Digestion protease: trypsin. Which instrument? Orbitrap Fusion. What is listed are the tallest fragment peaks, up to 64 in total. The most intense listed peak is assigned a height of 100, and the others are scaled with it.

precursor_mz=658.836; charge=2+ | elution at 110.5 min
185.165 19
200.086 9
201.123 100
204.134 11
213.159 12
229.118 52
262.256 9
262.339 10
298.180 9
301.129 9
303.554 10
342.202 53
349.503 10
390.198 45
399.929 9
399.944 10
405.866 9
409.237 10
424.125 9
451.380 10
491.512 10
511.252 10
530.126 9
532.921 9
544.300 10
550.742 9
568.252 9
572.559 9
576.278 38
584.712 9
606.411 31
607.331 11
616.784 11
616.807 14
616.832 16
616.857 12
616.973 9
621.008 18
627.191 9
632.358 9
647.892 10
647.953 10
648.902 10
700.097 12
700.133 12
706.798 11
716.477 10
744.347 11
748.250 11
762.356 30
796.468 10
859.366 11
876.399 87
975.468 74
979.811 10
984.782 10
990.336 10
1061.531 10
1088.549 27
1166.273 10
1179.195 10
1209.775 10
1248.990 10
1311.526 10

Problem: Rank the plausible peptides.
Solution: DLLVNWWGEGK
Confidence: 0.99

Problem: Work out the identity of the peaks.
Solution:
mz,ion
204.134,y2
390.198,y4
576.278,y5
762.356,y6
876.399,y7
975.468,y8
1088.549,y9
229.118,b2
342.202,b3
744.347,y6-H2O
859.366,y7-NH3
201.123,a2
185.165,internal LV-CO
213.159,internal LV
301.129,internal NW

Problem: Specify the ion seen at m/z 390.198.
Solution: The identity of the m/z 390.198 peak is y4: the last 4 residues (GEGK), charge 1+.